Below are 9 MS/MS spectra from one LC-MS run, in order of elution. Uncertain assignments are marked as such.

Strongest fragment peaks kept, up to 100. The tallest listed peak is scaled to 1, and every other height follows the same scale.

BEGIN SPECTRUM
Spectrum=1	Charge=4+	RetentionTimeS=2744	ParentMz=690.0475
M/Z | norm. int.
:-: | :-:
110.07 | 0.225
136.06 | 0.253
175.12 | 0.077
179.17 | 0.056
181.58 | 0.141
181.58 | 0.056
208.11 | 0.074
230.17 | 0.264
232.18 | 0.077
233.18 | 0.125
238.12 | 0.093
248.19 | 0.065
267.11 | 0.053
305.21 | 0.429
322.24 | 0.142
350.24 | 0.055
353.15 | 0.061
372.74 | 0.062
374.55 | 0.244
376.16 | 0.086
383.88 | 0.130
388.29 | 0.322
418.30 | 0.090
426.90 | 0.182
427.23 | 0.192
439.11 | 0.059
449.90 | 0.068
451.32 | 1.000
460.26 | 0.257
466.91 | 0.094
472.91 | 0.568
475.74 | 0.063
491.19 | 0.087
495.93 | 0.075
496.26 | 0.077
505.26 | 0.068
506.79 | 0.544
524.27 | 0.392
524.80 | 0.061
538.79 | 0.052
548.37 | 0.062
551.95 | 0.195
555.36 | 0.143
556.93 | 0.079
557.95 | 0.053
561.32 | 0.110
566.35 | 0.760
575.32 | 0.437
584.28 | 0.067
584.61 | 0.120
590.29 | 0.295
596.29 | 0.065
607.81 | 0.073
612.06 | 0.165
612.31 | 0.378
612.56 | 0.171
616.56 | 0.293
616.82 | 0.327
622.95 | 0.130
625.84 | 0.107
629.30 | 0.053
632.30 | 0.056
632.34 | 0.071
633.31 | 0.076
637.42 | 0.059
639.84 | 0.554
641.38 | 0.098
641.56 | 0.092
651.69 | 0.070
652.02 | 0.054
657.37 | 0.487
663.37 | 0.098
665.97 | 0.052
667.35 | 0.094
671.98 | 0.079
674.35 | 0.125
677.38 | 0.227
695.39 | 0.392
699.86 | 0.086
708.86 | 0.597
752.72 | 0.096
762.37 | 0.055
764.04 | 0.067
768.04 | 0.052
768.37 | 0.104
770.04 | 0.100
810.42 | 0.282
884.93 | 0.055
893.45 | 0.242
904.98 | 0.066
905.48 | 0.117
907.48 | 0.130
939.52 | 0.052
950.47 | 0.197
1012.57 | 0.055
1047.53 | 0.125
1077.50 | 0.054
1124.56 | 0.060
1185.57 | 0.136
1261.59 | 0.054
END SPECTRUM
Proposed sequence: [TMTpro]-K[TMTpro]C[Carbamidomethyl]DHES[Phospho]S[Phospho]PGT[Phospho]DEDK[TMTpro] [very strong, 99%]
Backbone bonds with an ion: 7 of 13; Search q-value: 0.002; Protein: Peptidyl-prolyl cis-trans isomerase G (Ppig, A2AR02); Position in protein: 737-750
Peak assignments: 451.32: y1 | 566.35: y2 | 639.84: b5(2+) | 506.79: b3(2+) | 575.32: b4(2+) | 305.21: whole tag | 524.27: y7-98(2+) | 695.39: y3 | 810.42: y4 | 893.45: y5-98 | 677.38: y3-18 | 110.07: imm. H | 950.47: y6-98 | 427.23: b5(3+)+i | 426.90: b5(3+) | 383.88: b4(3+) | 674.35: b6-98(2+) | 1047.53: y7-98 | 475.74: y6-98(2+) | 1012.57: b3

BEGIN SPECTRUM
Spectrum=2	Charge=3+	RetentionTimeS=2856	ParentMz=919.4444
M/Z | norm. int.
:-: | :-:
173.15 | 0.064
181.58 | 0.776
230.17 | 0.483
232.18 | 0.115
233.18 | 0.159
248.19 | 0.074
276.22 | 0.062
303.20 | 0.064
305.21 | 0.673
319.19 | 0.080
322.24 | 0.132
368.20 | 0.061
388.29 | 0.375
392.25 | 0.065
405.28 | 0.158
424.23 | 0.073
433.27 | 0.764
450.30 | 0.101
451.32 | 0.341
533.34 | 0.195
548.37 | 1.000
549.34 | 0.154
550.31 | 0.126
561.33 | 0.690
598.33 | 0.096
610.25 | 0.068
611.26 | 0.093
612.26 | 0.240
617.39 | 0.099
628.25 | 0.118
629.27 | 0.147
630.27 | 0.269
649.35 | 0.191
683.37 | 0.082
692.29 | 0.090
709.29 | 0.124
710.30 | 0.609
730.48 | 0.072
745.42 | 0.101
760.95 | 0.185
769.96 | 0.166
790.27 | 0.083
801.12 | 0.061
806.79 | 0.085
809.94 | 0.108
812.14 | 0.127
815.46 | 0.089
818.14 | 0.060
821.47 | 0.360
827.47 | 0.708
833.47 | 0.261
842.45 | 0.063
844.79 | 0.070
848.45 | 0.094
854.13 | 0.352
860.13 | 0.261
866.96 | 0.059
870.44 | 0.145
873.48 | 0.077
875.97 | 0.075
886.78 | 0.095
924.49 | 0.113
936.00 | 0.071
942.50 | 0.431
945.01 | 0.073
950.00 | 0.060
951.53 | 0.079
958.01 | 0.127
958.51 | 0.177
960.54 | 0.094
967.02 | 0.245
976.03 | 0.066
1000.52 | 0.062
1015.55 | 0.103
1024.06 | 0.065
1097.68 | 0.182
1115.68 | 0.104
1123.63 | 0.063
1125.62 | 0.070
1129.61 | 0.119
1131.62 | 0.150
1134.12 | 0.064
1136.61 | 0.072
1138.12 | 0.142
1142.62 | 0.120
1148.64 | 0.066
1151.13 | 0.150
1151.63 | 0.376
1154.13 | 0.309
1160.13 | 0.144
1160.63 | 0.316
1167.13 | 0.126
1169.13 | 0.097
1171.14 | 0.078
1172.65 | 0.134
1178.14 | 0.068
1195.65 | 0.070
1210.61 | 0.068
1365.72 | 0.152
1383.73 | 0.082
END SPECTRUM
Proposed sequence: [TMTpro]-QQPSQS[Phospho]PRTS[Phospho]PNRLS[Phospho]PK[TMTpro] [strong, 90%]; or [TMTpro]-QQPSQS[Phospho]PRT[Phospho]SPNRLS[Phospho]PK[TMTpro] [very weak, 5%]
Backbone bonds with an ion: 7 of 16; Protein: Zinc phosphodiesterase ELAC protein 2 (Elac2, Q80Y81); Position in protein: 186-202
Peak assignments for the leading candidate: 548.37: y2 | 433.27: b1 | 561.33: b2 | 305.21: whole tag | 942.50: b6-98 | 451.32: y1 | 533.34: a2 | 1097.68: y7-98 | 405.28: a1 | 549.34: y7-98(2+) | 1365.72: y9-98 | 809.94: y11-98(2+) | 745.42: b4 | 617.39: y3-98 | 598.33: y7(2+) | 886.78: parent-98(3+) | 683.37: y9-98(2+) | 873.48: b5 | 730.48: y4-98 | 1195.65: y7 | 368.20: PNR internal

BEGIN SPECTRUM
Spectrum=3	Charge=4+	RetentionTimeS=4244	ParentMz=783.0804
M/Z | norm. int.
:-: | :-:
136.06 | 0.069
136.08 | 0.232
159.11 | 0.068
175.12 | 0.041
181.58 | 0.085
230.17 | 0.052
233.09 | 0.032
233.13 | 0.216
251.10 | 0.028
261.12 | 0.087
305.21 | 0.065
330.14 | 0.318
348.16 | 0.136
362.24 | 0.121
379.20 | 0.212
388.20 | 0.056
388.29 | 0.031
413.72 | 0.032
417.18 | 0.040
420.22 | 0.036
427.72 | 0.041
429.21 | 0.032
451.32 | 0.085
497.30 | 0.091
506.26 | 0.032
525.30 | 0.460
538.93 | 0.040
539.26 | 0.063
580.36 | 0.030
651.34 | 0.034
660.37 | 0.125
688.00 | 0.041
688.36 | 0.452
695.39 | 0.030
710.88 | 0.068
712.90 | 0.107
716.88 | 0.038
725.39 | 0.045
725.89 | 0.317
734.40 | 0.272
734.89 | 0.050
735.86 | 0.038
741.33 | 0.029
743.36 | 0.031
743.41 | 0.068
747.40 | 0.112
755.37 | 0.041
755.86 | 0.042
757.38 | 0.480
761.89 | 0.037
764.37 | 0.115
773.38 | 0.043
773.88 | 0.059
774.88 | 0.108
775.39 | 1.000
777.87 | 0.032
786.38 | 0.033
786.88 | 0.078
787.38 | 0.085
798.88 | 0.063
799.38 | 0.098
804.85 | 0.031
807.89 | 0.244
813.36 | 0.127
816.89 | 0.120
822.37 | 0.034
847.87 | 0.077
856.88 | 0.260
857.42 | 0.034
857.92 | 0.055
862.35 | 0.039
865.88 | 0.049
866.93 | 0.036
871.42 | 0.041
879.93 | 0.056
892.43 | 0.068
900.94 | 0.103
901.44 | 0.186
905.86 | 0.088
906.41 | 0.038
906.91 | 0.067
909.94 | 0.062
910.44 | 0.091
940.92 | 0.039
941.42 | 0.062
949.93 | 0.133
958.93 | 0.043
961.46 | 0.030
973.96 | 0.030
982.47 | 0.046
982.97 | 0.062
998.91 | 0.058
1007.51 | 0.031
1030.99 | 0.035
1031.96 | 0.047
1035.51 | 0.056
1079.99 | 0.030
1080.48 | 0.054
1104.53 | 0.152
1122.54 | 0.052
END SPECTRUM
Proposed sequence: [TMTpro]-GYYSPYSVSGSGSTAGS[Phospho]RT[Phospho]GS[Phospho]RTGSR [very weak, 20%]; or [TMTpro]-GYYSPYSVSGSGST[Phospho]AGS[Phospho]RTGS[Phospho]RTGSR [very weak, 15%]; or [TMTpro]-GYYSPYSVSGSGST[Phospho]AGSRT[Phospho]GS[Phospho]RTGSR [very weak, 10%]; or [TMTpro]-GYYSPYSVSGSGST[Phospho]AGS[Phospho]RT[Phospho]GSRTGSR [very weak, 5%]; or another sequence or form [weak, 50%]
Peak assignments for the leading candidate: 775.39: b4 | 757.38: b4-18 | 525.30: b2 | 688.36: b3 | 330.14: YSP-18 internal | 136.08: imm. Y | 1104.53: b7-18 | 348.16: YSP internal | 660.37: a3 | 362.24: b1 | 747.40: a4 | 497.30: a2 | 905.86: y18-98(2+) | 305.21: whole tag | 998.91: y20-98(2+) | 1035.51: b6 | 1122.54: b7 | 175.12: y1 | 862.35: y17-98(2+) | 420.22: y4 | 1007.51: a6

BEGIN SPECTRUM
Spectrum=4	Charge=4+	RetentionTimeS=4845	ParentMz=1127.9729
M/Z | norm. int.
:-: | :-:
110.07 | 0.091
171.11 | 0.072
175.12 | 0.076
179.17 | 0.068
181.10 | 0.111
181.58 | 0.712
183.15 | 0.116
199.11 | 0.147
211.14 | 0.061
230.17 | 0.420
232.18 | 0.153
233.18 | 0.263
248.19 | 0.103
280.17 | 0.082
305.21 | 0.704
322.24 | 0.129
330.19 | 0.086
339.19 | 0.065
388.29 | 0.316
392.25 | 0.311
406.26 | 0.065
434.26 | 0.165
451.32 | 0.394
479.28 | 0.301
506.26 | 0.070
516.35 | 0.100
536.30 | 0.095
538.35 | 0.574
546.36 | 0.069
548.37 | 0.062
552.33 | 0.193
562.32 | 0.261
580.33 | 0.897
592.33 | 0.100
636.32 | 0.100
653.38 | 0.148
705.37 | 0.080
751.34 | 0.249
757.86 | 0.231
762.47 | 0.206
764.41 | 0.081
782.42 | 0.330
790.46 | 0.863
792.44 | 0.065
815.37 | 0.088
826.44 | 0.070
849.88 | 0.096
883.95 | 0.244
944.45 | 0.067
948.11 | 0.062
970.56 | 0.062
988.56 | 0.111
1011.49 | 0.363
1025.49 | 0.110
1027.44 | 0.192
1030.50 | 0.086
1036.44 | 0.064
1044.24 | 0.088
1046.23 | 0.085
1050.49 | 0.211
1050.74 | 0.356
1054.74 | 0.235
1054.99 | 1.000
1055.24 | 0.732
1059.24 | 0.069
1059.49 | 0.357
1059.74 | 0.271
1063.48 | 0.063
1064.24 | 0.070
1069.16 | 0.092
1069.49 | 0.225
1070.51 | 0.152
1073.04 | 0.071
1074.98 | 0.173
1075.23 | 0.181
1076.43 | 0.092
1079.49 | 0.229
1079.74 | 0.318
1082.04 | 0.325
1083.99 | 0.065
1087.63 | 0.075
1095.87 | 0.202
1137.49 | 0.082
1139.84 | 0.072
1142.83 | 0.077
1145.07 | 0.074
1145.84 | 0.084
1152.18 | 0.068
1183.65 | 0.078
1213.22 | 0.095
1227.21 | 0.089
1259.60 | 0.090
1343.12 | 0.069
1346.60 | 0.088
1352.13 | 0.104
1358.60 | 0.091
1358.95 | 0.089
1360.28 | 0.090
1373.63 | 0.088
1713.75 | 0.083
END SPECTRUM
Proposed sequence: [TMTpro]-SSTPLPTVS[Phospho]SSAENTRQNGS[Phospho]NDSDRYS[Phospho]DNDEDSK[TMTpro] [very weak, 30%]; or [TMTpro]-SSTPLPTVSSSAENTRQNGS[Phospho]NDS[Phospho]DRYS[Phospho]DNDEDSK[TMTpro] [very weak, 20%]; or [TMTpro]-SSTPLPTVSS[Phospho]SAENTRQNGS[Phospho]NDSDRYS[Phospho]DNDEDSK[TMTpro] [very weak, 20%]; or [TMTpro]-SSTPLPTVSSS[Phospho]AENTRQNGS[Phospho]NDSDRYS[Phospho]DNDEDSK[TMTpro] [very weak, 15%]; or another sequence or form [very weak, 15%]
Peak assignments for the leading candidate: 580.33: b3 | 790.46: b5 | 305.21: whole tag | 538.35: y2 | 451.32: y1 | 1011.49: y6 | 782.42: y4 | 392.25: b1 | 479.28: b2 | 562.32: b3-18 | 757.86: y10-98(2+) | 762.47: a5 | 552.33: a3 | 653.38: y3 | 988.56: b7 | 1358.60: y9-98 | 815.37: y11-98(2+) | 764.41: y4-18 | 1087.63: b8 | 970.56: b7-18

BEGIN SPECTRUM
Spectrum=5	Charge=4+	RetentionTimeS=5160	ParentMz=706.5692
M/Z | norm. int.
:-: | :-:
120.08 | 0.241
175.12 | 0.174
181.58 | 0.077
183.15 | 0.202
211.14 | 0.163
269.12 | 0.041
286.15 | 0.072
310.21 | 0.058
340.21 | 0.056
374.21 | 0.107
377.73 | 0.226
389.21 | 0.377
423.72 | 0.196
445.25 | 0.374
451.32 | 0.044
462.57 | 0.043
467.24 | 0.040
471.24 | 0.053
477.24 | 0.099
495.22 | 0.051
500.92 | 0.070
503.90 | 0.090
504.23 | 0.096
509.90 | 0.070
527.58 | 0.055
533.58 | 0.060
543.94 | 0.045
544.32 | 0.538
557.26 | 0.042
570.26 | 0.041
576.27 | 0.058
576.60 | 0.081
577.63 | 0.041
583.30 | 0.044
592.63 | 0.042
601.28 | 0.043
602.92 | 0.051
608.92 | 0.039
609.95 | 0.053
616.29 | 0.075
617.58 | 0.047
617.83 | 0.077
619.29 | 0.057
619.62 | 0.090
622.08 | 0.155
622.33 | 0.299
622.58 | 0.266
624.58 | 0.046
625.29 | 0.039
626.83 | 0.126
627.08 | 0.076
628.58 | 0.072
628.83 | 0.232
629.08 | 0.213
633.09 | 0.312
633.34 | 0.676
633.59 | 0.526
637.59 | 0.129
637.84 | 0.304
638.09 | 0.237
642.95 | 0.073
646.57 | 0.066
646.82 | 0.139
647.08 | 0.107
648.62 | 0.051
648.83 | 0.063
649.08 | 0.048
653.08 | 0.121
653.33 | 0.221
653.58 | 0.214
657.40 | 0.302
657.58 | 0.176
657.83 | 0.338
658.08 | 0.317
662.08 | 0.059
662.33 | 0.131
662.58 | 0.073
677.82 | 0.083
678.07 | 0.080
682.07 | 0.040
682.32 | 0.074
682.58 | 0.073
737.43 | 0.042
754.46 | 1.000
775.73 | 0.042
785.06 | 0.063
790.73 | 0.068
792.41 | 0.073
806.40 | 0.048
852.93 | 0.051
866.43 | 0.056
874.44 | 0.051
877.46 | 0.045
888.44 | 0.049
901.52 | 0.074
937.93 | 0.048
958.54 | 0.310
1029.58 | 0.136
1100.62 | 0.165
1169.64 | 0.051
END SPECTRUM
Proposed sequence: [TMTpro]-NRSDS[Phospho]STS[Phospho]RTS[Phospho]AAGFPLVAAQR [very weak, 20%]; or [TMTpro]-NRSDS[Phospho]S[Phospho]TSRTS[Phospho]AAGFPLVAAQR [very weak, 15%]; or [TMTpro]-NRSDS[Phospho]STSRT[Phospho]S[Phospho]AAGFPLVAAQR [very weak, 15%]; or [TMTpro]-NRSDS[Phospho]ST[Phospho]SRTS[Phospho]AAGFPLVAAQR [very weak, 15%]; or another sequence or form [very weak, 35%]
Peak assignments for the leading candidate: 754.46: y7 | 544.32: y5 | 389.21: b4(2+) | 445.25: y4 | 958.54: y9 | 657.40: y6 | 622.58: b13(3+) | 120.08: imm. F | 377.73: y7(2+) | 423.72: b5-98(2+) | 175.12: y1 | 1100.62: y11 | 1029.58: y10 | 374.21: y3 | 901.52: y8 | 682.32: parent-98(4+)+i | 682.58: parent-98(4+)+2i | 286.15: y2-17 | 310.21: PLV internal | 1169.64: y12-98 | 737.43: y7-17 | 467.24: b6-98(2+) | 682.07: parent-98(4+)

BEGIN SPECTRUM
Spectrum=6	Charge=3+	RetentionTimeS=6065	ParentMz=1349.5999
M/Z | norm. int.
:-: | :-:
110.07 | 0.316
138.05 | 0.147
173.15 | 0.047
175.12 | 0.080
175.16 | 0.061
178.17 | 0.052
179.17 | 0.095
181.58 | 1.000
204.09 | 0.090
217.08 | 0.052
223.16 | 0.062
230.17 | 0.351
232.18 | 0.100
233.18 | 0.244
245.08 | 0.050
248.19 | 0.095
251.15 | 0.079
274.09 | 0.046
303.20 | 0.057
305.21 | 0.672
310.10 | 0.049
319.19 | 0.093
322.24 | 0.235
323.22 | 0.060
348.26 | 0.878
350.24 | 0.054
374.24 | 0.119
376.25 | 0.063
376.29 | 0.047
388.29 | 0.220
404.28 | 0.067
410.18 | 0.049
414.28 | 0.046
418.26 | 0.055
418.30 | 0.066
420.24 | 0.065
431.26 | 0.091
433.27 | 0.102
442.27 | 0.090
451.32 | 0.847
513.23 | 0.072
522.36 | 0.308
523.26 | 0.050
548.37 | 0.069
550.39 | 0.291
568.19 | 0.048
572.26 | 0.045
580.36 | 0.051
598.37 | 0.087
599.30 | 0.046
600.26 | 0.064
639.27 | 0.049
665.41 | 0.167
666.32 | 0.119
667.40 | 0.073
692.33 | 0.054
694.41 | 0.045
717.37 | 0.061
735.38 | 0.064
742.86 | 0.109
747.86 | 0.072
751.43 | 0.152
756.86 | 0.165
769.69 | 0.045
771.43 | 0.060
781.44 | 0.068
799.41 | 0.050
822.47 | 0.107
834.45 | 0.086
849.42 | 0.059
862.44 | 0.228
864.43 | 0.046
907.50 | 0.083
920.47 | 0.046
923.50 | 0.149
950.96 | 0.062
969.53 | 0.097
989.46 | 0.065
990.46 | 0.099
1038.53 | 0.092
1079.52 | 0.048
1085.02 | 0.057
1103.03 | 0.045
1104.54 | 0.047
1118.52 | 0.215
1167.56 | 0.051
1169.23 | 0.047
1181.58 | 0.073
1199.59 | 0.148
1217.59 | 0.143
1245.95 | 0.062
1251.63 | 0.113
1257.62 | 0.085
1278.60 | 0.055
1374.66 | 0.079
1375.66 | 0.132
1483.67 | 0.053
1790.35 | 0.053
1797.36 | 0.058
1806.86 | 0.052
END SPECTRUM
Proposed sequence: none found

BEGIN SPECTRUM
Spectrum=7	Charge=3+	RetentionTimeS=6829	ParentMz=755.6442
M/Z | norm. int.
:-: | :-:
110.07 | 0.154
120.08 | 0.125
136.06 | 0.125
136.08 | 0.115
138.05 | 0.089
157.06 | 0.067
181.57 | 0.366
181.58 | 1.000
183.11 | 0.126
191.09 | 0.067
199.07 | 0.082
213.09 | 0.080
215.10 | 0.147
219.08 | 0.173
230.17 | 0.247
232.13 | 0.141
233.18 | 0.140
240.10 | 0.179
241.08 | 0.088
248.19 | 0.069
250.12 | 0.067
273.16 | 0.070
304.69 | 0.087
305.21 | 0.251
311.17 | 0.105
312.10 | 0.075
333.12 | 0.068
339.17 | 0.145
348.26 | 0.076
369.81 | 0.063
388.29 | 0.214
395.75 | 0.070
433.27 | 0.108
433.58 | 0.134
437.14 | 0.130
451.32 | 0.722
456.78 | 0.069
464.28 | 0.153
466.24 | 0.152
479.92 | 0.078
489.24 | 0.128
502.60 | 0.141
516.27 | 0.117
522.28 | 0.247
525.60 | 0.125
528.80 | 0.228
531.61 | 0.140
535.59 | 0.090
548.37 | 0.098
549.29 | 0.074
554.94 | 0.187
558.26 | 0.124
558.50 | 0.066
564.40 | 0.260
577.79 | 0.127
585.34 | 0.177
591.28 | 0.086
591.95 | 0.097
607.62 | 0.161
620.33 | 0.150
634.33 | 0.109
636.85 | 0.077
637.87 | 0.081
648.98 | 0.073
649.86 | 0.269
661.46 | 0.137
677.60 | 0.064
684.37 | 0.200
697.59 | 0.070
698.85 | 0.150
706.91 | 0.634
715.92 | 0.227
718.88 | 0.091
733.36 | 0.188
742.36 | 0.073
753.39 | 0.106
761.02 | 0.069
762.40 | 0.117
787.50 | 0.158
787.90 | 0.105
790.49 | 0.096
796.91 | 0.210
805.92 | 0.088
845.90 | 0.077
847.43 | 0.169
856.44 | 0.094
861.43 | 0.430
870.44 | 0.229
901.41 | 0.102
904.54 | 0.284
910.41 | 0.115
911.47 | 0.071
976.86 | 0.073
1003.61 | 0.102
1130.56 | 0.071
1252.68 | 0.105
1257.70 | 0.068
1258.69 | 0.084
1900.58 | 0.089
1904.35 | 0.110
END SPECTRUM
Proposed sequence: [TMTpro]-FRIS[Phospho]HELESSS[Phospho]S[Phospho]EVN [very weak, 20%]; or [TMTpro]-FRIS[Phospho]HELESS[Phospho]S[Phospho]SEVN [very weak, 15%]; or [TMTpro]-FRIS[Phospho]HELES[Phospho]SSS[Phospho]EVN [very weak, 15%]; or [TMTpro]-FRIS[Phospho]HELESS[Phospho]SS[Phospho]EVN [very weak, 15%]; or another sequence or form [very weak, 35%]
Peak assignments for the leading candidate: 649.86: b8-98(2+) | 305.21: whole tag | 528.80: b6-98(2+) | 733.36: b9-18(2+) | 585.34: b7-98(2+) | 110.07: imm. H | 464.28: b5-98(2+) | 698.85: b8(2+) | 215.10: y2-17 | 232.13: y2 | 577.79: b6(2+) | 120.08: imm. F | 634.33: b7(2+) | 790.49: b4-98 | 304.69: b2(2+) | 742.36: b9(2+) | 395.75: b4-98(2+)

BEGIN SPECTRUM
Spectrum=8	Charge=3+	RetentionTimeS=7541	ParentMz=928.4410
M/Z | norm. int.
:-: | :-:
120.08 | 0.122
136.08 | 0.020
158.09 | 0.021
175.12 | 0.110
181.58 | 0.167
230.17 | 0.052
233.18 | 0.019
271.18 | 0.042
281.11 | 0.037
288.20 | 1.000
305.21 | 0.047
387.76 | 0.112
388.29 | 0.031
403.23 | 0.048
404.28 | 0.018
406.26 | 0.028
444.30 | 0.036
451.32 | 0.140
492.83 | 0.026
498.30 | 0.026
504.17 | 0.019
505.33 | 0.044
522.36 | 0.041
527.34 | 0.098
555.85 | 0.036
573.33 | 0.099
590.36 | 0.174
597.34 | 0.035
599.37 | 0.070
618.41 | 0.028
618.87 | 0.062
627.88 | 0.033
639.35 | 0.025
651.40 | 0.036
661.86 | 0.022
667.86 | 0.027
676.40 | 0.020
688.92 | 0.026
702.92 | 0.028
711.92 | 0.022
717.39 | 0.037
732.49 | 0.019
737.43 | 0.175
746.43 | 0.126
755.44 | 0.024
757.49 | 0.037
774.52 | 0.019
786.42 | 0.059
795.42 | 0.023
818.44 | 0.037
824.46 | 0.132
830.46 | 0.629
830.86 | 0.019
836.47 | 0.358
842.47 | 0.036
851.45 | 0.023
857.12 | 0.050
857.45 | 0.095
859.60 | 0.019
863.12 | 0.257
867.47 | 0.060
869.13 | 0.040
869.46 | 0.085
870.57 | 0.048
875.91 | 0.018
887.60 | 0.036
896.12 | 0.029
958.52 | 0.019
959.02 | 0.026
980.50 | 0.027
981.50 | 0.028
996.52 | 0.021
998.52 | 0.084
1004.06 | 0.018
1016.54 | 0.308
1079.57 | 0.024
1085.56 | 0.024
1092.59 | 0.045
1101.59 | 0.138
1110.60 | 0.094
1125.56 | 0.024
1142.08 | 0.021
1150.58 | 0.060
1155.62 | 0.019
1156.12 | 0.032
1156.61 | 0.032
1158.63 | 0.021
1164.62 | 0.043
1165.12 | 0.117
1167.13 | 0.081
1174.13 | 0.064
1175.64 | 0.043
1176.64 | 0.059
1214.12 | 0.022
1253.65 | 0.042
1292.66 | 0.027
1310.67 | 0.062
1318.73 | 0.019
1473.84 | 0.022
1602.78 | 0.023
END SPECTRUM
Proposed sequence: [TMTpro]-TVIRLPS[Phospho]GS[Phospho]GPAS[Phospho]PTTGSAVDIR [strong, 95%]
Backbone bonds with an ion: 13 of 22; Protein: AHNAK nucleoprotein (Ahnak, E9Q616); Position in protein: 205-227
Peak assignments: 288.20: y2 | 1016.54: y10 | 387.76: b4(2+) | 175.12: y1 | 573.33: y5 | 527.34: b7-98(2+) | 998.52: y10-18 | 1310.67: y14-98 | 870.57: b5-17 | 403.23: y3 | 305.21: whole tag | 505.33: b2 | 271.18: y2-17 | 1253.65: y13-98 | 757.49: b4-17 | 818.44: y8 | 717.39: y7 | 887.60: b5 | 555.85: b8-98(2+) | 444.30: b5(2+) | 618.41: b3 | 406.26: b1 | 667.86: b10-98(2+) | 492.83: b6(2+) | 639.35: b9-98(2+) | 1085.56: y11-98 | 158.09: y1-17 | 859.60: a5 | 774.52: b4

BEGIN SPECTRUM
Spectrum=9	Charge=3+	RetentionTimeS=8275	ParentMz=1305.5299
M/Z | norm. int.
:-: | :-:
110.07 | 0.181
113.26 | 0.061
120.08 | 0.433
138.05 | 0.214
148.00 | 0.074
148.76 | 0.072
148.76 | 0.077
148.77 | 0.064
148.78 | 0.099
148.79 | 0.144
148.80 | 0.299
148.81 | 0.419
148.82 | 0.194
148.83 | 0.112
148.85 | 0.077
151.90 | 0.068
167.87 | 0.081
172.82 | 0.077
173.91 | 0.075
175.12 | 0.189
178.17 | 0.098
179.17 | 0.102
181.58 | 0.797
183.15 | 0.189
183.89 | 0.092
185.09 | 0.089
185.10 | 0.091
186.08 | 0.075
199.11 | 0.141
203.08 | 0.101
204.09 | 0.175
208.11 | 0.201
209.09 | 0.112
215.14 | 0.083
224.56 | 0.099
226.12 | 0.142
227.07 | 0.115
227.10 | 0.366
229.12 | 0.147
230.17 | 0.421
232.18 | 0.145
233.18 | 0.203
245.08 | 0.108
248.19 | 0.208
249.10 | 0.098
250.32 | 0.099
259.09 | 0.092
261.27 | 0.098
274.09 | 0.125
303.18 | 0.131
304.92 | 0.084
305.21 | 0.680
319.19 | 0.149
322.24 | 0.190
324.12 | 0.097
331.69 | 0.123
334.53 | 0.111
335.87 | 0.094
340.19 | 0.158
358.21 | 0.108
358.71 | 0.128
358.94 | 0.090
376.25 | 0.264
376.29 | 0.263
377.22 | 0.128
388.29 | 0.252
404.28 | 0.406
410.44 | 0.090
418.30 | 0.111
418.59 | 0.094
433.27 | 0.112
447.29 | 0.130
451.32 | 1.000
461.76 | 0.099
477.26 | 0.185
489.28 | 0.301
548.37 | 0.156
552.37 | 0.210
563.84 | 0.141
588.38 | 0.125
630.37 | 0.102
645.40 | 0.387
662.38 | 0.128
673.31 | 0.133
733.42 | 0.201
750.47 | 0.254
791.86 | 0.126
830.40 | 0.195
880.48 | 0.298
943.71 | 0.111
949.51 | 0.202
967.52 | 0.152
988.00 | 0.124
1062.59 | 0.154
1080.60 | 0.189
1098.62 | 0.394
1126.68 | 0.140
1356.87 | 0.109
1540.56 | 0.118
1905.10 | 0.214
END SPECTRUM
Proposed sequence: [TMTpro]-AAQSAFSIPS[Phospho]AGGGGGPYGSQDS[Phospho]VHS[Phospho]S[Phospho]PEDSVGAR [very weak, 30%]; or [TMTpro]-AAQSAFSIPS[Phospho]AGGGGGPYGS[Phospho]QDSVHS[Phospho]S[Phospho]PEDSVGAR [very weak, 10%]; or [TMTpro]-AAQSAFSIPSAGGGGGPYGS[Phospho]QDS[Phospho]VHS[Phospho]S[Phospho]PEDSVGAR [very weak, 10%]; or [TMTpro]-AAQSAFSIPSAGGGGGPY[Phospho]GSQDS[Phospho]VHS[Phospho]S[Phospho]PEDSVGAR [very weak, 10%]; or another sequence or form [weak, 40%]
Peak assignments for the leading candidate: 305.21: whole tag | 120.08: imm. F | 489.28: y5 | 880.48: b6 | 376.25: b1 | 949.51: b7-18 | 733.42: b5 | 830.40: y8 | 175.12: y1 | 1080.60: b8 | 110.07: imm. H | 1062.59: b8-18 | 967.52: b7 | 303.18: y3 | 447.29: b2 | 662.38: b4

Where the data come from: Material from Mus musculus was analysed. Sample details: material: bone marrow-derived macrophages. Digest: trypsin. Instrument and fragmentation method: Orbitrap Eclipse, HCD.